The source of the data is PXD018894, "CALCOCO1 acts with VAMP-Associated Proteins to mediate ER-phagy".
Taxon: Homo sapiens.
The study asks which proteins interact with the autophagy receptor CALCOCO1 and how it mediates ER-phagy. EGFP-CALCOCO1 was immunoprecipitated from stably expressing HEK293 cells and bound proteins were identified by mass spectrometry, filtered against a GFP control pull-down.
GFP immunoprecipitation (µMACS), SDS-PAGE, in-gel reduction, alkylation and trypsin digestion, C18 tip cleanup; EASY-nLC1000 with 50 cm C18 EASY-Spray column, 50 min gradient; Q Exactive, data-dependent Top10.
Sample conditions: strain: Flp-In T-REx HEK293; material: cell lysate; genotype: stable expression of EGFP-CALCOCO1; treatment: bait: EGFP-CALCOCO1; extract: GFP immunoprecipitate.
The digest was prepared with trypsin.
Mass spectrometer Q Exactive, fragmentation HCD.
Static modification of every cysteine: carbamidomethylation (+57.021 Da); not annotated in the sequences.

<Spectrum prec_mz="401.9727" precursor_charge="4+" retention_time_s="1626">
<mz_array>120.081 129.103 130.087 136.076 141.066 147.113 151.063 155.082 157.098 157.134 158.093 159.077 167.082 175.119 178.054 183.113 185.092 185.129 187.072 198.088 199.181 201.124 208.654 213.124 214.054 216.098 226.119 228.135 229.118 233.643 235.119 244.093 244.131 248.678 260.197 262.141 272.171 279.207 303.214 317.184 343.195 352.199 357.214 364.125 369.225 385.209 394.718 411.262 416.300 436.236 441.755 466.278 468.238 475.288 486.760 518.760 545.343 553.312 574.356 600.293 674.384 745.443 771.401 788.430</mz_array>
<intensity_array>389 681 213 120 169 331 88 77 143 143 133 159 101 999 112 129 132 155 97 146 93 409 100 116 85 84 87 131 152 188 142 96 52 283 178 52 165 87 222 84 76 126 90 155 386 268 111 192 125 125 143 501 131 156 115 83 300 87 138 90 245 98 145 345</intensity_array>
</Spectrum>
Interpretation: VKDLLTM[Oxidation]NEELKR (99%)
Chemical formula: C68H121N19O23S; Monoisotopic mass: 1603.8603 Da; Share of listed intensity explained: 29%; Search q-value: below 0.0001; Observed mass: 1603.862 Da
Ion assignments: 175.119 = y1, 303.214 = y2, 416.300 = y3, 208.654 = y3²⁺, 545.343 = y4, 674.384 = y5, 788.430 = y6, 394.718 = y6²⁺, 468.238 = y7²⁺, 518.760 = y8²⁺, 343.195 = b3, 158.093 = y1-NH3, 771.401 = y6-NH3, 436.236 = y7-CH4SO²⁺, 486.760 = y8-CH4SO²⁺, 357.214 = int(KDL)